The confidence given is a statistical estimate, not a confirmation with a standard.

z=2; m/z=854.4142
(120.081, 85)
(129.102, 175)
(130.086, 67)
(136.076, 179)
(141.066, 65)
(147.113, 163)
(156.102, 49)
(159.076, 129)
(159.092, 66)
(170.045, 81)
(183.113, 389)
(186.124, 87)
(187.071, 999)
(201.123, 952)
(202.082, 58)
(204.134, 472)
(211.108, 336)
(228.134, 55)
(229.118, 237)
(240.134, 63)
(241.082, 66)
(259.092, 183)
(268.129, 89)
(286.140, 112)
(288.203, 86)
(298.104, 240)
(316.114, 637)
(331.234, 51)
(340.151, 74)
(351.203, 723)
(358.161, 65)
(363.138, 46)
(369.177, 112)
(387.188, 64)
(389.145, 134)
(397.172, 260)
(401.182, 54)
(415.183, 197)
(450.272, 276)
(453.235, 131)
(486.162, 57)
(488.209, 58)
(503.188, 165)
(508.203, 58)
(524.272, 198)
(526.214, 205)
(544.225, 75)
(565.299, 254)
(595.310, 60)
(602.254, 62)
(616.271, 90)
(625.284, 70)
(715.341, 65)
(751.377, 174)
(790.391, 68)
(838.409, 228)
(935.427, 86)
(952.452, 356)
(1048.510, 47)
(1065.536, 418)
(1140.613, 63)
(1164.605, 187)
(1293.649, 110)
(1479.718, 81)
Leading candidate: EVGEEVLNSWDVFGK
Probability: 99%
Modified residues: none | Molecular formula: C77H114N18O26 | Theoretical neutral mass: 1706.8152 Da | Share of listed intensity explained: 84% | Bond coverage: 13 of 14
Annotation:
120.081: imm(F)
129.102: y1-H2O
130.086: y1-NH3
147.113: y1
159.076: GE-CO internal
159.092: imm(W)
186.124: y2-H2O
187.071: GE internal
201.123: a2
202.082: NS internal
204.134: y2
211.108: b2-H2O
228.134: LN internal
229.118: b2
241.082: EE-H2O internal
259.092: EE internal
268.129: b3-H2O
286.140: b3
298.104: GEE-H2O internal
316.114: GEE internal
340.151: EEV-H2O internal
351.203: y3
358.161: EEV internal
387.188: a4
389.145: SWD internal
397.172: b4-H2O
401.182: WDV internal
415.183: b4
450.272: y4
503.188: NSWD internal
524.272: y9-H2O^2
526.214: b5-H2O
544.225: b5
565.299: y5
625.284: b6-H2O
751.377: y6
838.409: y7
935.427: y8-NH3
952.452: y8
1048.510: y9-NH3
1065.536: y9
1164.605: y10
1293.649: y11
1479.718: y13

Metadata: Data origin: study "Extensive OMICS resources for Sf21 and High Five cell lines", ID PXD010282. The study covers Spodoptera frugiperda and Trichoplusia ni. Experimental condition: strain: Sf21; material: cells; extract: tryptic peptides, high pH reversed-phase prefractionated; method: MaxQuant Andromeda peak list, HCD FTMS. The peptides come from proteins digested with trypsin. Peaks come from MaxQuant's processed lists, in which most multiply charged fragments are given as 1+.